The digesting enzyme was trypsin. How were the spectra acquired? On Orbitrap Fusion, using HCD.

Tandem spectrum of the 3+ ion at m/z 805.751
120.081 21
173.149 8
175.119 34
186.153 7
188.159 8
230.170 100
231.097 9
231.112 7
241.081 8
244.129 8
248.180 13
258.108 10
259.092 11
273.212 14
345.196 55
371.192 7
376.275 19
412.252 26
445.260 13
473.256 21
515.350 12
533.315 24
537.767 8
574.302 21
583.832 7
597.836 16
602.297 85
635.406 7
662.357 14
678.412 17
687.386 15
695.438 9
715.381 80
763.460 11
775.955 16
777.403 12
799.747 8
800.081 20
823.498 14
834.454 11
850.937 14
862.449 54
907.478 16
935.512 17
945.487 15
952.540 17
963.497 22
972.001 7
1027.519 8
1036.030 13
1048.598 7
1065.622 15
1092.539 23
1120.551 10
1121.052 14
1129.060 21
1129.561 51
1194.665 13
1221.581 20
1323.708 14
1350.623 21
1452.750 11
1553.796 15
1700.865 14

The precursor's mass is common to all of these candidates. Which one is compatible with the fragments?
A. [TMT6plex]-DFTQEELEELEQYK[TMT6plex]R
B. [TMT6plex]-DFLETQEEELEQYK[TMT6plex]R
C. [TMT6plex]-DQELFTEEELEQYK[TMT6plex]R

Option C.

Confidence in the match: 99%
Assignments: y1 at 175.119, y3 at 695.438, y4 at 823.498, y4++ at 412.252, y5 at 952.540, y6 at 1065.622, y6++ at 533.315, y7 at 1194.665, y7++ at 597.836, y8 at 1323.708, y8++ at 662.357, y9 at 1452.750, y10 at 1553.796, y10++ at 777.403, y11 at 1700.865, y11++ at 850.937, y12++ at 907.478, y13++ at 972.001, y14++ at 1036.030, b1 at 345.196, b2 at 473.256, b3 at 602.297, b4 at 715.381, b5 at 862.449, b6 at 963.497, b7 at 1092.539, b8 at 1221.581, b9 at 1350.623, y2-NH3 at 515.350, y3-NH3 at 678.412, y5-NH3 at 935.512, y6-NH3 at 1048.598, y14-NH3++ at 1027.519, b6-H2O at 945.487, a2 at 445.260, a3 at 574.302, a4 at 687.386, a5 at 834.454, prec-H2O+++ at 799.747, prec-NH3+++ at 800.081, int. TE at 231.097, int. EE-H2O at 241.081, int. QE at 258.108, int. EE at 259.092, int. QEL at 371.192, imm. F at 120.081, cleaved tag at 230.170